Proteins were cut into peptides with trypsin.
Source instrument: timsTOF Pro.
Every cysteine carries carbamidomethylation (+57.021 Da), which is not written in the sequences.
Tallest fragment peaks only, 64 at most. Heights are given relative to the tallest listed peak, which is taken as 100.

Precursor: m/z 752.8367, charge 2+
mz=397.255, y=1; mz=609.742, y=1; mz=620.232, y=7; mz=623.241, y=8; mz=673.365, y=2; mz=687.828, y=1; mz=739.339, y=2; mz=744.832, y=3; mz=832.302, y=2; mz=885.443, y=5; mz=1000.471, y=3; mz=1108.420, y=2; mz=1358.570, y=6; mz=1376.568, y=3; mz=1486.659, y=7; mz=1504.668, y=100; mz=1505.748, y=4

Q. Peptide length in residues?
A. Peptide length = 12 residues.

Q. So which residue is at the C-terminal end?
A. Lysine, K.

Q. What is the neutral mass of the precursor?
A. 1503.659 Da, the result of (m/z minus 1.00728) times 2.

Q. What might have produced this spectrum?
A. {"KSCEDPDFEHLK": "99%"}

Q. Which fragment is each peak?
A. 397.255 (y3) | 673.365 (y5) | 885.443 (y7) | 1000.471 (y8) | 1376.568 (y11) | 620.232 (b5) | 1108.420 (b9) | 623.241 (b10²⁺) | 1358.570 (b11) | 1504.668 (parent) | 739.339 (int. PDFEHL)

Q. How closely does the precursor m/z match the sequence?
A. By calculation the m/z is 752.8405, which means an error of -5.0 ppm.